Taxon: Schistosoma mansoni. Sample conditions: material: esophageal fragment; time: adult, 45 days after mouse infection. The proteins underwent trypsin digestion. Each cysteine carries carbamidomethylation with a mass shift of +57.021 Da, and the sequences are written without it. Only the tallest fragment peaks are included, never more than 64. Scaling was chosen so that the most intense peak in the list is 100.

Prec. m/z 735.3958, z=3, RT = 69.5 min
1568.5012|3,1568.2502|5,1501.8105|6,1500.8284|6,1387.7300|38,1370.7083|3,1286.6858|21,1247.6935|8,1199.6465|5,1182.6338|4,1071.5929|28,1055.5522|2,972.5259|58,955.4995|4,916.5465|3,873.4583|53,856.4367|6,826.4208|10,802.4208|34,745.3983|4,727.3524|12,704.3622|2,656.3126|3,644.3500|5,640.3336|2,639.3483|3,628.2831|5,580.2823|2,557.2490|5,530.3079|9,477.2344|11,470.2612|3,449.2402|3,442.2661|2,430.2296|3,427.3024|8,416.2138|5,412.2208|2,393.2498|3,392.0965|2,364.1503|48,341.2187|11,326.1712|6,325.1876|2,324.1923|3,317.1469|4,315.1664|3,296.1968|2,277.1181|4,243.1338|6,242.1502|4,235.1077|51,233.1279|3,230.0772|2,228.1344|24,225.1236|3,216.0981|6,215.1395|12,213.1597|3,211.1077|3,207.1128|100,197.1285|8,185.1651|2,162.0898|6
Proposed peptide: SFEIVQITSQVVAGTNHFVK 0.99
Calculated monoisotopic mass: 2203.1637 Da
Error: +0.8 ppm
Matched intensity: 85%
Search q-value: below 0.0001
From protein: Cysteine protease inhibitor (Cys, Q7YW72)
Protein positions: 40-59
Measured neutral mass: 2203.166 Da
Peak annotations: y3 = 393.25, y3^2 = 197.13, y4 = 530.31, y5 = 644.35, y6 = 745.40, y7 = 802.42, y8 = 873.46, y9 = 972.53, y10 = 1071.59, y11 = 1199.65, y12 = 1286.69, y13 = 1387.73, y14 = 1500.83, b2 = 235.11, b3 = 364.15, b4 = 477.23, b6 = 704.36, y8-17 = 856.44, y9-17 = 955.50, y11-17 = 1182.63, y13-17 = 1370.71, a2 = 207.11, a4 = 449.24, internal IV-28 = 185.17, internal IV = 213.16, internal IT = 215.14, internal SQ = 216.10, internal EI-18 = 225.12, internal VQ = 228.13, internal QI = 242.15, internal EI = 243.13, internal FE = 277.12, internal SQV = 315.17, internal TSQ = 317.15, internal IVQ = 341.22, internal TSQV = 416.21, internal QITS = 430.23, internal VQIT = 442.27, internal EIVQ = 470.26